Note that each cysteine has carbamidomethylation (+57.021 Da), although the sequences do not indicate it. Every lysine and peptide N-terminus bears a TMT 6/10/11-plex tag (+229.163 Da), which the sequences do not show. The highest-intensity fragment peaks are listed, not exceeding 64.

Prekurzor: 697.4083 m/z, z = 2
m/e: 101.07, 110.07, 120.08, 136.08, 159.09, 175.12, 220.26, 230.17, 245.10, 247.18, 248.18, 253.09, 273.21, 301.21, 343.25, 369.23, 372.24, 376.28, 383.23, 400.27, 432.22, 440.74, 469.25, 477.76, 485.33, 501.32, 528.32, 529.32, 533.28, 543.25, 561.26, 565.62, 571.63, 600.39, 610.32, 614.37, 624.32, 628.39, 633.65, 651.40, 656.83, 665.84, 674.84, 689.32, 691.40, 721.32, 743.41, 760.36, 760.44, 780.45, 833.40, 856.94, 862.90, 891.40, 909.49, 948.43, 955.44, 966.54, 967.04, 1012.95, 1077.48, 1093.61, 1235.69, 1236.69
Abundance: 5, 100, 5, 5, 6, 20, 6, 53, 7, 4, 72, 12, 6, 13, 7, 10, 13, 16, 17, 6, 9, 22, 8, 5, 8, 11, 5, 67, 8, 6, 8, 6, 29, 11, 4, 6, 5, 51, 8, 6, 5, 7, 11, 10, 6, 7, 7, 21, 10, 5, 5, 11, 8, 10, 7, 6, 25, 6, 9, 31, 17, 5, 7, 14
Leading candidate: AAIEEFQK 90%
PTMs: only the fixed ones; Chemical formula: C58[13C]8H106N12[15N]2O18; Taxon: Oceanidesulfovibrio marinus; Measured neutral mass: 1392.802 Da
Marked peaks:
| m/z | ion |
|---|---|
| 101.07 | immonium Q |
| 120.08 | immonium F |
| 230.17 | intact tag |
| 273.21 | a1 |
| 301.21 | b1 |
| 372.24 | b2 |
| 376.28 | y1 |
| 485.33 | b3 |
| 614.37 | b4 |
| 651.40 | y3 |
| 743.41 | b5 |
| 780.45 | y4 |
| 909.49 | y5 |
| 1093.61 | y7 |

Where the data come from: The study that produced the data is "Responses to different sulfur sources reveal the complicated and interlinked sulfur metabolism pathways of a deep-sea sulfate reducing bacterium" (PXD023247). The sample analysed here came from Oceanidesulfovibrio marinus. The sample: run type: fraction series; strain: CS1; material: cells. Proteolytic enzyme: trypsin. Acquisition: HCD on Q Exactive Plus.